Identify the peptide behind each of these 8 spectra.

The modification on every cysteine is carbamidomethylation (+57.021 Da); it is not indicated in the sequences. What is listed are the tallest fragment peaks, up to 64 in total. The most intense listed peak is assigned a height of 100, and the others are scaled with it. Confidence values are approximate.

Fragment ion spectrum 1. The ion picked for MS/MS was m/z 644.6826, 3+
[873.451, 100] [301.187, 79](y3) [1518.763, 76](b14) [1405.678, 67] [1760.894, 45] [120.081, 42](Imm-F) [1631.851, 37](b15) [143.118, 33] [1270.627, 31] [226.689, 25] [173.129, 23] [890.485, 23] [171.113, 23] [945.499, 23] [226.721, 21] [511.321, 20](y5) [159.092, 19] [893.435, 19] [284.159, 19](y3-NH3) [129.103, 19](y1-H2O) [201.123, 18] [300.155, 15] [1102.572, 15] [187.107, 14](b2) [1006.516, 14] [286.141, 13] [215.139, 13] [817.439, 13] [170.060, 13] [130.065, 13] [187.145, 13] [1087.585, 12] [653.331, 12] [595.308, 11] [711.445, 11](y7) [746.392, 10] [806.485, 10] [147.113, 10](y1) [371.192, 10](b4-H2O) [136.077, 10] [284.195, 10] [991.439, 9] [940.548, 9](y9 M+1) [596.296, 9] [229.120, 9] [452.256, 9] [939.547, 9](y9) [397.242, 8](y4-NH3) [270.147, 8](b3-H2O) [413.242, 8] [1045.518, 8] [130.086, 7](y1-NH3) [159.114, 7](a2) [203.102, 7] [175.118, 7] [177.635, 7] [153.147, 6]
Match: VSTTVETFQDLSLPIPGK [strong, 90%]

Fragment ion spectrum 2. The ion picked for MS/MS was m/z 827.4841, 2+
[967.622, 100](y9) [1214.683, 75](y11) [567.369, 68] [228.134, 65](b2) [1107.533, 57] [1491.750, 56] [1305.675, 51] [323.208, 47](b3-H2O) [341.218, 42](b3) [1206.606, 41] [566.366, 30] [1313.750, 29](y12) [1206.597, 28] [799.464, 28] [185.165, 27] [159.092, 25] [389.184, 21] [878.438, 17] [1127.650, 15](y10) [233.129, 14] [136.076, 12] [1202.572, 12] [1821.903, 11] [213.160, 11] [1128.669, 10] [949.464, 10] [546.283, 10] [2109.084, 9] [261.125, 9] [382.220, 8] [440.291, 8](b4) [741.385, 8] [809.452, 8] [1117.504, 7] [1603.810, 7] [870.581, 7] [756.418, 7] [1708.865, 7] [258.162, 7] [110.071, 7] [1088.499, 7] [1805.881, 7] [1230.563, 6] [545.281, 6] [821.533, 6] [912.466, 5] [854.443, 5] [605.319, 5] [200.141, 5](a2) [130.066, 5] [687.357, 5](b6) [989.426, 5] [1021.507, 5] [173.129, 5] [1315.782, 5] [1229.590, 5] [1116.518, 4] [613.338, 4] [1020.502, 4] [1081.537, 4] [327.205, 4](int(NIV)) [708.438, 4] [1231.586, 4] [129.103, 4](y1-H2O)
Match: LNIVSCPPVTTVLIK [strong, 90%]

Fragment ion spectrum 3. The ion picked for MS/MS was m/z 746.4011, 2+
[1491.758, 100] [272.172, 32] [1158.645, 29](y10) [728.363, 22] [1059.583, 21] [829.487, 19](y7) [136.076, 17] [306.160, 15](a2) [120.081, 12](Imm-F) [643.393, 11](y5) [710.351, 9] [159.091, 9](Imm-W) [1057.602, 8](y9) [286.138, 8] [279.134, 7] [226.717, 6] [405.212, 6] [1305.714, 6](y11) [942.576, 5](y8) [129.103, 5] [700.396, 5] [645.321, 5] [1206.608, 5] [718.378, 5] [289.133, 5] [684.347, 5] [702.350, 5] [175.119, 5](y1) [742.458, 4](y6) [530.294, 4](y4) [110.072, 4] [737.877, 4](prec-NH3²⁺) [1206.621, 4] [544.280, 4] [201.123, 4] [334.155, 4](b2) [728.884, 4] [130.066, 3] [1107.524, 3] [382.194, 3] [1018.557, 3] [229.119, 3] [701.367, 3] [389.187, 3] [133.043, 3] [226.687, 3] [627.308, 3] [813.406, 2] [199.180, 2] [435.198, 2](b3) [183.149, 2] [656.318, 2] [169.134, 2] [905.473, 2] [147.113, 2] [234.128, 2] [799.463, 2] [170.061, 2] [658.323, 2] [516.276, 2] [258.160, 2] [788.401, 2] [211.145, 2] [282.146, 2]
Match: WFTDLSVLQLNR [very strong, 99%]

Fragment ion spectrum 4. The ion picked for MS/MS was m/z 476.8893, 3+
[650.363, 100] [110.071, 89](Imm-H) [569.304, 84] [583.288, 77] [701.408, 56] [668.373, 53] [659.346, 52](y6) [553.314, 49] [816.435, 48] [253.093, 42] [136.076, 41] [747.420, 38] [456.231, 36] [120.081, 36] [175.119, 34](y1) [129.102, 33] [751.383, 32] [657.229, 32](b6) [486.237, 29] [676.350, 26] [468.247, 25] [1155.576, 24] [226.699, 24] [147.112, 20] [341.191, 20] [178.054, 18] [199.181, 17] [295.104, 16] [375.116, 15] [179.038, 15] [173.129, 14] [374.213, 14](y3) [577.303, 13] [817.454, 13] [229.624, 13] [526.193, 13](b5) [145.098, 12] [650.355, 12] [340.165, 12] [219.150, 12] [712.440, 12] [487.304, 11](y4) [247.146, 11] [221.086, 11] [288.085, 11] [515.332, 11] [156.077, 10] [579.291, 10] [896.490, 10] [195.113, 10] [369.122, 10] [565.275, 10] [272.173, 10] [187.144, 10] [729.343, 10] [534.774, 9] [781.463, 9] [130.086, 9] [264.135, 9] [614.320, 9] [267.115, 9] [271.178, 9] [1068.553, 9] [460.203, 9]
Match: GHDSEMIGDLQAR [very strong, 99%]

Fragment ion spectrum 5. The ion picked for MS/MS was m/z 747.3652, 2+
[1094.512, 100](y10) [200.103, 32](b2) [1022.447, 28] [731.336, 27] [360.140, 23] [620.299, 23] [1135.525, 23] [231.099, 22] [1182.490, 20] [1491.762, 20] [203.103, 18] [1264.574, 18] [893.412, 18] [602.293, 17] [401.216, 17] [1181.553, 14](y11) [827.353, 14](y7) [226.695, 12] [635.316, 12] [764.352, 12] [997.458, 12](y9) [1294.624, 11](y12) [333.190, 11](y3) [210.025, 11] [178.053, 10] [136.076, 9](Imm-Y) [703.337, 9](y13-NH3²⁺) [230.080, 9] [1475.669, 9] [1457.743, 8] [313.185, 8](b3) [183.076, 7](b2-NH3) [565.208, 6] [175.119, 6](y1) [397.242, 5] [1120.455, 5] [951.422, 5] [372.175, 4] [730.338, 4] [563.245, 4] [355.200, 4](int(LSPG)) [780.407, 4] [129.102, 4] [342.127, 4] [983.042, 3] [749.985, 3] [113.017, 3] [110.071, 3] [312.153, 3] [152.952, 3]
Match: AQLSPGIYDDTSAR [very strong, 99%]

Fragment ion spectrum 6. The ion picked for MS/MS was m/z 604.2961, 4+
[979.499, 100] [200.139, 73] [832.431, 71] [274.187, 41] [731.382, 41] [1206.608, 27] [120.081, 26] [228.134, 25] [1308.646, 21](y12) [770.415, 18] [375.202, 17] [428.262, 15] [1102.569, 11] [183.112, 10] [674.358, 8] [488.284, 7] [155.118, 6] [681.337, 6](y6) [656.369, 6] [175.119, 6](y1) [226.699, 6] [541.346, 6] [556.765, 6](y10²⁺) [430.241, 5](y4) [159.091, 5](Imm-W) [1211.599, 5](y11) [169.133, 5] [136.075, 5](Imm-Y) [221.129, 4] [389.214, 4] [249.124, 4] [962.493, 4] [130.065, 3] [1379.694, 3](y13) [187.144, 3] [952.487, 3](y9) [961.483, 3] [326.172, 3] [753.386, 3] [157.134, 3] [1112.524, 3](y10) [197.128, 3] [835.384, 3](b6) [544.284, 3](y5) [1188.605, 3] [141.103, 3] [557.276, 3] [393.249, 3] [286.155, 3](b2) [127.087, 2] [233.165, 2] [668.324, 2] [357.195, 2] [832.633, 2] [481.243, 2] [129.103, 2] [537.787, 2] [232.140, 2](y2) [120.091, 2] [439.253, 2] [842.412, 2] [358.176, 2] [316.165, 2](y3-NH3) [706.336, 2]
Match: VWYEWAVTAPVCSAIHNPTGR [strong, 90%]

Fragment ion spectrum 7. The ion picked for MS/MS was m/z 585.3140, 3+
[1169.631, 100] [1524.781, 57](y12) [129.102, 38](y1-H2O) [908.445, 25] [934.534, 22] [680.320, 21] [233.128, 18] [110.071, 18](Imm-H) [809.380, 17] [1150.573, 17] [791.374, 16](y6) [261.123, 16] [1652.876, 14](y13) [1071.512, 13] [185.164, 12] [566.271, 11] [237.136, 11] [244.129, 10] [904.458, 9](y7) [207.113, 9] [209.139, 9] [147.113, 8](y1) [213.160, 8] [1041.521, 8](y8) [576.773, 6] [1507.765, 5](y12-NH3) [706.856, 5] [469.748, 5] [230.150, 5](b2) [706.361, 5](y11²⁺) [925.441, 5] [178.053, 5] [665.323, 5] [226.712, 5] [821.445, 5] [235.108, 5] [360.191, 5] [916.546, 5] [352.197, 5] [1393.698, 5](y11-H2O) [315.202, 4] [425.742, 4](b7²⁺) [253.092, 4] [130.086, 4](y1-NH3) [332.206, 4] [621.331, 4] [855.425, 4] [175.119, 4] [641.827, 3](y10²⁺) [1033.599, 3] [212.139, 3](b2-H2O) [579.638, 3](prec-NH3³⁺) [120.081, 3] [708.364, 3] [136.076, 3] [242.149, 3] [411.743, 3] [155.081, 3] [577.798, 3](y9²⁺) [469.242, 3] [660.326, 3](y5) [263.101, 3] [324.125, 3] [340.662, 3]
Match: TKLEQLHIMQEQQK [very strong, 99%]

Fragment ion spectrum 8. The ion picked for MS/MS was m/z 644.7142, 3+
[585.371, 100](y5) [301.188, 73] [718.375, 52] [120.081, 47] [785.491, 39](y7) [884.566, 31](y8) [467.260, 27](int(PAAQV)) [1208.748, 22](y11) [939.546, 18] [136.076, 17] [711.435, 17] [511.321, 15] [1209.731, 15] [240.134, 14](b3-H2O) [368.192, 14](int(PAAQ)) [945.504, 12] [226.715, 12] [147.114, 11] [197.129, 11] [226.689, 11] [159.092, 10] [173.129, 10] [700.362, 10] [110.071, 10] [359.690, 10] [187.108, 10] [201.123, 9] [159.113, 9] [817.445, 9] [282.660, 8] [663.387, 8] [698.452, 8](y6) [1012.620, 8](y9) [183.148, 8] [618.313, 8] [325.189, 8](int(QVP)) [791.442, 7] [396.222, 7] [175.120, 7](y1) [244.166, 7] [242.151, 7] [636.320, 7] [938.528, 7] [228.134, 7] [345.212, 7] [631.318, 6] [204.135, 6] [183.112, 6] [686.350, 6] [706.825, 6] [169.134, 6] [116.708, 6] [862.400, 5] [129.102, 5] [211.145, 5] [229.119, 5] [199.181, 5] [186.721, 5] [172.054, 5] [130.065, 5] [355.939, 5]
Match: GSIPAAQVPVQVSIPSLIR [strong, 90%]

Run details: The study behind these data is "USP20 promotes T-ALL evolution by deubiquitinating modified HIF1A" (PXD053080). Sample from Homo sapiens. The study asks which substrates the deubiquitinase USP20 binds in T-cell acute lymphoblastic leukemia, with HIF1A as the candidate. The protease here was trypsin. Acquired on Orbitrap Exploris 480. Processing: isotope clusters collapsed and converted to charge 1; other peaks left as measured.